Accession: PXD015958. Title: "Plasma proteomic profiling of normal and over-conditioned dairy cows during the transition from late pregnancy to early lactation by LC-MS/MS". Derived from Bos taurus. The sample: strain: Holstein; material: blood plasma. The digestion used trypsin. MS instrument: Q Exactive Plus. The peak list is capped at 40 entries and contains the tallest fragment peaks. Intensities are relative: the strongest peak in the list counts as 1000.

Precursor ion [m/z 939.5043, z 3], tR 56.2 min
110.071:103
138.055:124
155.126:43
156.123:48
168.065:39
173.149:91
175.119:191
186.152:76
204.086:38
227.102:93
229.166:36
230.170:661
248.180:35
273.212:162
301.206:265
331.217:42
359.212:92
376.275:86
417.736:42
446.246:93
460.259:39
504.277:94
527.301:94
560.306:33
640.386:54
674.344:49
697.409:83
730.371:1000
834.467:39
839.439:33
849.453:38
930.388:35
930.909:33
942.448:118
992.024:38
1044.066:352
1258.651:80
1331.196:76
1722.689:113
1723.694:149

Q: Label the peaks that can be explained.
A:
| m/z | ion |
|---|---|
| 175.119 | y1 |
| 504.277 | y4 |
| 730.371 | y6 |
| 942.448 | y8 |
| 849.453 | y14^2 |
| 992.024 | y17^2 |
| 1258.651 | y22^2 |
| 839.439 | y22^3 |
| 301.206 | b1 |
| 527.301 | b3 |
| 640.386 | b4 |
| 697.409 | b5 |
| 834.467 | b6 |
| 417.736 | b6^2 |
| 446.246 | b7^2 |
| 560.306 | b9^2 |
| 674.344 | b12^2 |
| 1044.066 | b17^2 |
| 273.212 | a1 |
| 227.102 | int. PE |
| 110.071 | immonium H |
| 230.170 | cleaved tag |

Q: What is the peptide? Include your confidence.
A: [TMT6plex]-APELGHGVEGGNVAK[TMT6plex]PDPEVTER
Match confidence: near certain, 99%